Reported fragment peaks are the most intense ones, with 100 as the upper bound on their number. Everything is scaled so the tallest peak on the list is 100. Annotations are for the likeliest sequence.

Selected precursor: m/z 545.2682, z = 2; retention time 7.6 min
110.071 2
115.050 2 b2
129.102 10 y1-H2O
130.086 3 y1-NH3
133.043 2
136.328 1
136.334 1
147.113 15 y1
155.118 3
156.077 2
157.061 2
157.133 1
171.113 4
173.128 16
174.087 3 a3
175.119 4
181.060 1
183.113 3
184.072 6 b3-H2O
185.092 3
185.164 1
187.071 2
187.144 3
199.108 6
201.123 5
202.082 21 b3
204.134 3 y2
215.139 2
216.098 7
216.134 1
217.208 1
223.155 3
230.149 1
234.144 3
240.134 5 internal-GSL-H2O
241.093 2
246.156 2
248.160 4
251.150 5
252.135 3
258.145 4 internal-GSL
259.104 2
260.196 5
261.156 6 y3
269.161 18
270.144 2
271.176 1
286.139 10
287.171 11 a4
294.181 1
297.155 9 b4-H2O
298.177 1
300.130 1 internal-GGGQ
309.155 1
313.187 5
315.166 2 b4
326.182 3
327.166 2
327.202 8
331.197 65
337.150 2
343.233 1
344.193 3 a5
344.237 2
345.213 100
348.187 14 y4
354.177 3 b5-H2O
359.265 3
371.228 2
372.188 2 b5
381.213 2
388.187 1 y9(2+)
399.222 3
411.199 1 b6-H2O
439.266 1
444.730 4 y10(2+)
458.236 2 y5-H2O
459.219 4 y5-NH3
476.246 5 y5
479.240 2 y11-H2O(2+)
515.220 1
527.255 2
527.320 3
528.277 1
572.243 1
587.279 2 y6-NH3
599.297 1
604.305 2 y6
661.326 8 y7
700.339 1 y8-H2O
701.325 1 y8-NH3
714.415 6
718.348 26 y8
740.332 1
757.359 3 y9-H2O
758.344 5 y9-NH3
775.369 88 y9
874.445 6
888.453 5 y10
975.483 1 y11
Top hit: GGSLGGGQQSGGK
ID confidence: firm
Modifications: none | Molecular formula: C42H72N16O18 | Calculated monoisotopic mass: 1088.5210 Da | Intensity explained: 44% | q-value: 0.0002 | Species: Phaffia rhodozyma | Measured neutral mass: 1088.522 Da | Stretches of unproven order: none

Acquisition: The sample comes from Phaffia rhodozyma. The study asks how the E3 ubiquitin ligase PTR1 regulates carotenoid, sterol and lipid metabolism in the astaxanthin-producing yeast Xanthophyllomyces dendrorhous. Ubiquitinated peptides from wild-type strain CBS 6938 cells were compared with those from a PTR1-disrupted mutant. Experimental condition: strain: CBS 6938; genotype: wild type; material: cells; time: 12 h culture; extract: K-ε-GG ubiquitin remnant peptide enrichment. The digest was prepared with trypsin. The mass spectrometer used was Q Exactive HF-X, with HCD as the fragmentation method.